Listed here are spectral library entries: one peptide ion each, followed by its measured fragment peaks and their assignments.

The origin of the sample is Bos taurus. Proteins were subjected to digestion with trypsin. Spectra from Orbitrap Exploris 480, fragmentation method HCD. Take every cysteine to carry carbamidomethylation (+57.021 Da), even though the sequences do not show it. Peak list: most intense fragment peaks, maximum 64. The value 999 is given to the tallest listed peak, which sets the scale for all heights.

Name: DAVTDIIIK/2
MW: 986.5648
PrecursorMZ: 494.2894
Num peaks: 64
110.071 100
120.081 87
128.107 24
129.102 157 y(1)-H2O
130.086 101 y(1)-NH3
136.076 49
141.066 121
143.118 82 int. AV-CO
147.113 243 y(1)
158.092 36
159.076 999 a(2)
171.113 27 int. AV
173.128 71 int. VT-CO
175.119 49
187.071 672 b(2)
199.180 49 int. II-CO
201.123 92 int. VT
209.103 37
217.082 64 int. TD
227.175 74 int. II
229.118 43 int. DI
235.107 29
240.134 55
241.118 32
242.186 35 y(2)-H2O
244.165 33
258.145 23 a(3)
260.197 313 y(2)
286.139 71 b(3)
298.139 27 int. VTD-H2O
302.171 31
316.150 85 int. VTD
330.166 406 int. TDI
342.202 63 int. DII
373.280 128 y(3)
401.238 71
415.255 49
429.234 155 int. VTDI
443.250 277 int. TDII
448.731 83
450.282 21
454.731 35
463.737 144
469.742 25
470.235 23
476.282 48
478.276 92
478.747 96
484.748 38
485.247 38
486.364 134 y(4)
514.323 29
542.318 80
556.334 43
591.311 42
601.392 164 y(5)
650.435 33
688.416 23
692.357 81
702.440 787 y(6)
712.425 24
783.498 22 y(7)-H2O
791.426 32
801.507 301 y(7)
P(correct): 99%